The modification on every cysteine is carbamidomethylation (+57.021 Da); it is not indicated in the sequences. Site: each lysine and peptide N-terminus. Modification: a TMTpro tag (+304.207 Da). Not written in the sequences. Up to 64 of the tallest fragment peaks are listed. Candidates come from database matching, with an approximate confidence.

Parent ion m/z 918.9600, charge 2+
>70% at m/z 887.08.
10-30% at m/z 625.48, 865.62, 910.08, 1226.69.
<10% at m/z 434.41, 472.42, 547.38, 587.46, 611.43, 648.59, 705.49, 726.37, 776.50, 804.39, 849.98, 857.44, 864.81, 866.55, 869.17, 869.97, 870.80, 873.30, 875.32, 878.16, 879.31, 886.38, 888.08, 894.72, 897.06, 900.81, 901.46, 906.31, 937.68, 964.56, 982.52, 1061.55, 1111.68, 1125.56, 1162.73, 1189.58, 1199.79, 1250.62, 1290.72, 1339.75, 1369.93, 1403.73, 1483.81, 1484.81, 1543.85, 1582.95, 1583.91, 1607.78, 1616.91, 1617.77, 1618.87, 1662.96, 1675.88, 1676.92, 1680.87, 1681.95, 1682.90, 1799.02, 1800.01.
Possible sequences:
1) ELTGAGMM(+15.99)DCK, 70%
2) ELTGAGM(+15.99)MDCK, 20%
The fragments leave the site open.
Protein match: Elongation factor Ts (tsf, A0A5P2AMX8) | Protein positions: 14-24 | Measured neutral mass: 1835.905 Da
Peak assignments (first sequence): 910.08 -> parent-H2O^2+, 1226.69 -> b(9), 611.43 -> y(2), 547.38 -> b(2), 648.59 -> b(3), 1189.58 -> y(8), 1403.73 -> y(10), 776.50 -> b(5), 1290.72 -> y(9), 1061.55 -> y(6), 1111.68 -> b(8), 964.56 -> b(7), 705.49 -> b(4)

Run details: Biological source: Streptomyces venezuelae. Recorded for this sample: strain: NRRL B-65442; material: mycelium from agar colonies; time: 5 days; mixed channels: wild type and mtrA deletion, each on MYM agar and R2YE agar; genome: NZ_CP018074.1. Enzymatic digestion was performed using trypsin. The mass spectrometer used was Orbitrap Eclipse, with CID as the fragmentation method. Low-resolution MS/MS; allow 0.5 m/z on fragment masses.